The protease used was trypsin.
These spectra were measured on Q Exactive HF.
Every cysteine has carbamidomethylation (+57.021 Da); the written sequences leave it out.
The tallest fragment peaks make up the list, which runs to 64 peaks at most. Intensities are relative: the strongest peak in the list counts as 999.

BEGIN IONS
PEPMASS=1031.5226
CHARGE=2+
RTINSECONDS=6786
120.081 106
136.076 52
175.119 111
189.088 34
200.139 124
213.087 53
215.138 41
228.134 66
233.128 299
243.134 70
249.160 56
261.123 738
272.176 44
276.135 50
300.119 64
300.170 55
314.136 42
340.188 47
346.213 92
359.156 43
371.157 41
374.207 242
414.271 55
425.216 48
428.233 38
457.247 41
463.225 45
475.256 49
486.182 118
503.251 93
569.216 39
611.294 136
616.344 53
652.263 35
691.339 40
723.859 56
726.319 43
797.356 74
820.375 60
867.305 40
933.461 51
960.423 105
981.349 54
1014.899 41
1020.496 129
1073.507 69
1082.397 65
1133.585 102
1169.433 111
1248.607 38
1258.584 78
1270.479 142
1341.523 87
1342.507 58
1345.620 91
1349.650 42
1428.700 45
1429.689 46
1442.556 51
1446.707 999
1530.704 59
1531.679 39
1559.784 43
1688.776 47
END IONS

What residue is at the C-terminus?
Arginine, symbol R.

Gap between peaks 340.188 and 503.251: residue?
Spacing 163.063 -> tyrosine (Y), residue mass 163.063.

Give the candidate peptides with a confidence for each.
{"IEPYIPTDISIEEVSSNR": "99%"}

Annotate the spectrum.
175.119 (y1+ +R), 463.225 (y4+ +SSN), 691.339 (y6+ +EV), 820.375 (y7+ +E), 933.461 (y8+ +I), 1020.496 (y9+ +S), 1133.585 (y10+ +I), 1248.607 (y11+ +D), 1349.650 (y12+ +T), 1446.707 (y13+ +P), 723.859 (y13++), 1559.784 (y14+ +I), 243.134 (b2+ +IE), 340.188 (b3+ +P), 503.251 (b4+ +Y), 616.344 (b5+ +I), 1428.700 (y13-H2O+), 1429.689 (y13-NH3+), 215.138 (a2+), 475.256 (a4+), 314.136 (internal PTD), 374.207 (internal PYI), 136.076 (imm Y)

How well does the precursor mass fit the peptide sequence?
The calculated value is m/z 1031.5206, and the resulting error is +2.0 ppm.

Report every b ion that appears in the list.
b2, b3, b4 and b5.